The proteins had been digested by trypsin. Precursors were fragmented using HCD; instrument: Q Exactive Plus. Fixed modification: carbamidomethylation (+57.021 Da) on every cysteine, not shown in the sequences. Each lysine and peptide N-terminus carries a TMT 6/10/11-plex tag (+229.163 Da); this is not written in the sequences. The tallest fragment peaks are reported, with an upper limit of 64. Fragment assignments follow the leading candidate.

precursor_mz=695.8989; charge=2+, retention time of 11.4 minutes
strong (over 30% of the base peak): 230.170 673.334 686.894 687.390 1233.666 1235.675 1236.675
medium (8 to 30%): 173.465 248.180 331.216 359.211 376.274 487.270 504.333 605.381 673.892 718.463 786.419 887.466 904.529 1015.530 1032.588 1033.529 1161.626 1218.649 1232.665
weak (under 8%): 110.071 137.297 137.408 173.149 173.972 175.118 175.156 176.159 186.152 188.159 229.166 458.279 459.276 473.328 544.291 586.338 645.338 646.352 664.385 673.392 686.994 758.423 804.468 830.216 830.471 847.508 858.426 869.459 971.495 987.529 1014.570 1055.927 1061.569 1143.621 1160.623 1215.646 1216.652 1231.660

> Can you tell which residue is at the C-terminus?
The residue is lysine (K).

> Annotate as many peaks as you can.
| m/z | ion |
|---|---|
| 376.274 | y1 |
| 504.333 | y2 |
| 605.381 | y3 |
| 718.463 | y4 |
| 847.508 | y5 |
| 904.529 | y6 |
| 1032.588 | y7 |
| 359.211 | b1 |
| 487.270 | b2 |
| 544.291 | b3 |
| 673.334 | b4 |
| 786.419 | b5 |
| 887.466 | b6 |
| 1015.530 | b7 |
| 1014.570 | y7-H2O |
| 869.459 | b6-H2O |
| 331.216 | a1 |
| 459.276 | a2 |
| 645.338 | a4 |
| 758.423 | a5 |
| 987.529 | a7 |
| 686.894 | precursor-H2O++ |
| 687.390 | precursor-NH3++ |
| 230.170 | cleaved tag |

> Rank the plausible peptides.
EQGEITQK [secure]

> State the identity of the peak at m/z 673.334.
For m/z 673.334, the assignment is b4: the first 4 residues (EQGE), charge 1+.